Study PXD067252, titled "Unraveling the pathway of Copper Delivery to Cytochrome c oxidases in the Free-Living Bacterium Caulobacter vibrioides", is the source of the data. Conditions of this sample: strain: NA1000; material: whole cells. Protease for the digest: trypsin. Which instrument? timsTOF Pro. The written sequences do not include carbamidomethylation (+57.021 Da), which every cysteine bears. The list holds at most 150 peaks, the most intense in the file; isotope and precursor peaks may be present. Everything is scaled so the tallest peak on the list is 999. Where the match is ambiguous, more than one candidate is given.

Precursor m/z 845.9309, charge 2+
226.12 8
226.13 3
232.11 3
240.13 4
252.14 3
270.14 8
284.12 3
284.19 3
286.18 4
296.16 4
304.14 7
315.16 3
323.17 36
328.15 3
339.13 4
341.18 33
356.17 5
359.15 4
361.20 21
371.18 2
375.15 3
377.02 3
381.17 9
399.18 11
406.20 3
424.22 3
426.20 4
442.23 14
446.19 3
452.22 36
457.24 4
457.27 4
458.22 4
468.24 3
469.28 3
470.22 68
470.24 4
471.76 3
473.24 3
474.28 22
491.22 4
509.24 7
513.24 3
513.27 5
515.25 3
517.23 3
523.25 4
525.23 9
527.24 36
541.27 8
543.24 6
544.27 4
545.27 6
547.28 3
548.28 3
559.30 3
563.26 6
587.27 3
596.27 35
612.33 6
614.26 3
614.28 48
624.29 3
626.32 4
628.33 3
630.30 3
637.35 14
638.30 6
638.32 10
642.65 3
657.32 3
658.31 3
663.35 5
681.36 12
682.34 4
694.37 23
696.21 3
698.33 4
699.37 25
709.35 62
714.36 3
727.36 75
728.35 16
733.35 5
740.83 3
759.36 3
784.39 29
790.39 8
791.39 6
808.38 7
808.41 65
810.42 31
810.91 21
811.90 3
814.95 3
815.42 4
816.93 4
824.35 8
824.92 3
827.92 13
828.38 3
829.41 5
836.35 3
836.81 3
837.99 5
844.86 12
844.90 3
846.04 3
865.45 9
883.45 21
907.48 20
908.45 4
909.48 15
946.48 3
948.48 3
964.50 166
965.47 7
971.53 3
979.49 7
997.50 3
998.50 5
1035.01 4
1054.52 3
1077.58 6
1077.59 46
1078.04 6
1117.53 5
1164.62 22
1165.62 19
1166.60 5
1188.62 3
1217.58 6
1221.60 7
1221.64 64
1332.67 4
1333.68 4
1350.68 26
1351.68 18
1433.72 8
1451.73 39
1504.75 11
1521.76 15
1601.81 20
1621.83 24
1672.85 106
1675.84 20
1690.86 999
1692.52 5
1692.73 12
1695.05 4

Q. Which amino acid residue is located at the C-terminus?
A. R (arginine).

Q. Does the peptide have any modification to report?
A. None.

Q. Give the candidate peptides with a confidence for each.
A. {"APATEGSIGVNGYLWR": "very high"}

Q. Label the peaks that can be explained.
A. 361.20 y2; 474.28 y3; 637.35 y4; 694.37 y5; 808.41 y6; 907.48 y7; 964.50 y8; 1077.59 y9; 1164.62 y10; 1221.64 y11; 1350.68 y12; 1451.73 y13; 810.42 y15^2; 240.13 b3; 341.18 b4; 470.22 b5; 527.24 b6; 614.28 b7; 727.36 b8; 784.39 b9; 883.45 b10; 997.50 b11; 1054.52 b12; 1217.58 b13; 1332.67 y12-H2O; 1433.72 y13-H2O; 1504.75 y14-H2O; 1601.81 y15-H2O; 323.17 b4-H2O; 452.22 b5-H2O; 509.24 b6-H2O; 596.27 b7-H2O; 709.35 b8-H2O; 865.45 b10-H2O; 979.49 b11-H2O; 442.23 a5; 699.37 a8; 1690.86 precursor; 252.14 int PAT-H2O; 270.14 int PAT; 315.16 int GSIG; 359.15 int ATEG; 375.15 int TEGS; 399.18 int PATE; 543.24 int PATEGS; 810.91 y15^2 iso1; 1165.62 y10 iso1; 1333.68 y12-H2O iso1; 1351.68 y12 iso1